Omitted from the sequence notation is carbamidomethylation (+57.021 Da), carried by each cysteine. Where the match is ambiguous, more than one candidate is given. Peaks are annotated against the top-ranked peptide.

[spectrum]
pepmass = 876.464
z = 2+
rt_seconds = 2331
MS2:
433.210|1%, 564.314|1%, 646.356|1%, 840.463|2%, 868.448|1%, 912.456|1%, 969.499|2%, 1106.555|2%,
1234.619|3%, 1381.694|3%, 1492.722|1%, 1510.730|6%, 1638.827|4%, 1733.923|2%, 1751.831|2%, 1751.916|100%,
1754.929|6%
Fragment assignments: 1751.916 parent | 1510.730 y11 | 1638.827 y12 | 1381.694 y10 | 1234.619 y9 | 1106.555 y8 | 840.463 y6 | 969.499 y7 | 912.456 b7 | 1492.722 y11-H2O | 646.356 b5 | 564.314 y4
Peptide: IKEFQHEYIEFLR - very strong
Mods: none
Chemical formula: C83H122N20O22
Monoisotopic mass: 1750.9043 Da
Intensity explained: 91%
Backbone bonds with an ion: 8 of 12
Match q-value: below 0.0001
Protein match: ATP synthase subunit alpha (atpA, A0A3M7L6V7)
Organism: Chryseobacterium nematophagum
Neutral mass: 1750.913 Da

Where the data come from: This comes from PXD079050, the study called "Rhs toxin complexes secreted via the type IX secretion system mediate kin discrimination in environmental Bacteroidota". The sample was sourced from Chryseobacterium nematophagum. Overnight culture supernatants were filtered and proteins precipitated with TCA, then digested with trypsin by FASP. Peptides were run by nanoLC on a C18 Aurora column coupled to a timsTOF HT in DDA-PASEF mode. Conditions of this sample: material: culture supernatant (secreted proteins); time: overnight culture; extract: TCA precipitation. The proteins had been digested by trypsin. Source instrument: timsTOF HT.